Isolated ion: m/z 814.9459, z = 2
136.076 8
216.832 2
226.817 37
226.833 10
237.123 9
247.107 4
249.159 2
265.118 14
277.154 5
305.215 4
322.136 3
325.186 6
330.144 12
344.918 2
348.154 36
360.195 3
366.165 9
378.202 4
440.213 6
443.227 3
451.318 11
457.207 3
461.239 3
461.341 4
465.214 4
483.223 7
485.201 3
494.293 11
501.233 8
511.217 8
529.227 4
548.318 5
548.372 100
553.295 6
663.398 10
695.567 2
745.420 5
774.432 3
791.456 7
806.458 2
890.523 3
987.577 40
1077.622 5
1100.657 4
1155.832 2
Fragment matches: 451.318 y1, 548.372 y2, 663.398 y3, 791.456 y4, 890.523 y5, 987.577 y6, 494.293 y6++, 1100.657 y7, 265.118 b2, 366.165 b3, 529.227 b4, 774.432 y4-NH3, 247.107 b2-H2O, 348.154 b3-H2O, 511.217 b4-H2O, 237.123 a2, 501.233 a4, 249.159 YI-CO internal, 277.154 YI internal, 325.186 PVQ internal, 378.202 TYI internal, 440.213 PVQD internal, 136.076 immonium Y, 305.215 tag ion
Match: YTTYIPVQDPK[TMTpro] - confident
Modified residues: a TMTpro tag on K11
Formula: C70[13C]7H118N14[15N]2O22
Mass error: -0.6 ppm
Matched intensity: 72%
Cleavages seen: 9 of 10
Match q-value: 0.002
Order not shown by the fragments: Y1-T2

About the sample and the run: The proteins underwent trypsin digestion. Measured on Orbitrap Fusion Lumos.